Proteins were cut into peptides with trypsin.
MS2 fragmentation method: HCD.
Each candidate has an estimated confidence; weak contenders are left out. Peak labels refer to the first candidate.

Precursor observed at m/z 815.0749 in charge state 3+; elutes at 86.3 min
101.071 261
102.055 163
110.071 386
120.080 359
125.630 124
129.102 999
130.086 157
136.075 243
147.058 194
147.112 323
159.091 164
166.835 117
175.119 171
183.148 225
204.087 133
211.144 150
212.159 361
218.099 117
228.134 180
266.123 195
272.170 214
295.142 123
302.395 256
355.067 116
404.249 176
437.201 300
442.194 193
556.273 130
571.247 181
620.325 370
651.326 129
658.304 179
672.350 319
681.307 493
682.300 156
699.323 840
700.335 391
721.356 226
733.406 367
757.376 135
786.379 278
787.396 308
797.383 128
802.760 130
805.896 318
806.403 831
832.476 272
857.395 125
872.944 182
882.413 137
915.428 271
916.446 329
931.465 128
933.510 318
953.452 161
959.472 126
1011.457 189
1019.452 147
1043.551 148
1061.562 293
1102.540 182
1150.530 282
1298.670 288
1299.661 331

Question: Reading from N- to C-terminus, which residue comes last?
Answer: The residue is lysine (K).

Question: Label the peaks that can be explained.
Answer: [(147.112, "y1"), (404.249, "y3"), (620.325, "y5"), (733.406, "y6"), (832.476, "y7"), (933.510, "y8"), (1061.562, "y9"), (872.944, "y15++"), (266.123, "b2"), (699.323, "b6"), (442.194, "b8++"), (1011.457, "b9"), (129.102, "y1-H2O"), (130.086, "y1-NH3"), (1043.551, "y9-H2O"), (681.307, "b6-H2O"), (682.300, "b6-NH3"), (797.383, "b14-H2O++"), (101.071, "imm Q"), (102.055, "imm E"), (110.071, "imm H"), (120.080, "imm F"), (700.335, "b6 isotope")]

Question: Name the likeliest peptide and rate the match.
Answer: HQQASFPSQEELQTVISEKEK
Assignment confidence: 0.99

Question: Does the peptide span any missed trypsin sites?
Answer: Yes: after K19 (1 in all).

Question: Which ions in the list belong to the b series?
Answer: b2, b6, b8 and b9.

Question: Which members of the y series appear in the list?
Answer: y1, y3, y5, y6, y7, y8, y9 and y15.